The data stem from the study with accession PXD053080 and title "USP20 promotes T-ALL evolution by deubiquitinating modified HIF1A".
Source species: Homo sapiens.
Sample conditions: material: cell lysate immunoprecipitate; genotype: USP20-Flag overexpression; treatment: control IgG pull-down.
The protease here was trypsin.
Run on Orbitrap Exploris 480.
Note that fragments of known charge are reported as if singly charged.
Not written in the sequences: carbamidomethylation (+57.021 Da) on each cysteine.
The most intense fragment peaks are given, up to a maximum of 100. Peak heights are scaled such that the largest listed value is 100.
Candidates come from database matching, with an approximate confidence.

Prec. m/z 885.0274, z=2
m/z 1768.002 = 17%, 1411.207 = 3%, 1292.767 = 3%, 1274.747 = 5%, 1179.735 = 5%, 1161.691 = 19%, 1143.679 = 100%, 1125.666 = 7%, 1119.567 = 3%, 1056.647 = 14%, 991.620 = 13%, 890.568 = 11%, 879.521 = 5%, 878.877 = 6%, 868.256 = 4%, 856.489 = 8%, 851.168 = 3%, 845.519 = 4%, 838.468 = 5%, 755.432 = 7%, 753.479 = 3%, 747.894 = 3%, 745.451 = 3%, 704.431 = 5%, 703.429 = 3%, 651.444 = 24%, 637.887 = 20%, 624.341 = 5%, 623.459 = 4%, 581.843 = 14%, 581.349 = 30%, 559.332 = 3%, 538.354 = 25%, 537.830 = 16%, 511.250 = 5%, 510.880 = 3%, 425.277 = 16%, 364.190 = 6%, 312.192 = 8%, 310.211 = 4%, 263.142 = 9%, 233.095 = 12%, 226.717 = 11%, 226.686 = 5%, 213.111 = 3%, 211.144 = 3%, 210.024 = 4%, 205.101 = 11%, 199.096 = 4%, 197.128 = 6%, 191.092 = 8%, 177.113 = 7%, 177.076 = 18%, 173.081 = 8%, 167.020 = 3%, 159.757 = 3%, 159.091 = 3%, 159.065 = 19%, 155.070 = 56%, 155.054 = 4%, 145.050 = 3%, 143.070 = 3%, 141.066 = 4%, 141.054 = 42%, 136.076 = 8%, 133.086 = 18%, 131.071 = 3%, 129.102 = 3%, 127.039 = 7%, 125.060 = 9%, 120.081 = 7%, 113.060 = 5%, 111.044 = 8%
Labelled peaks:
263.14: y2
364.19: y3
312.19: b3
425.28: b4
538.35: b5
651.44: b6
890.57: b9
991.62: b10
1161.69: b12-H2O
Ranked matches:
- TPIIIIPAATTSLITML 0.99
Calculated monoisotopic mass: 1768.0420 Da
Precursor mass error: -1.0 ppm
Share of listed intensity explained: 17%
Bonds covered: 8 of 16
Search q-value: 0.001
From protein: Parafibromin (CDC73, Q6P1J9)
Organism: Homo sapiens
Neutral mass: 1768.040 Da
Order not shown by the fragments: T1-I3, P7-A9, T11-I14, M16-L17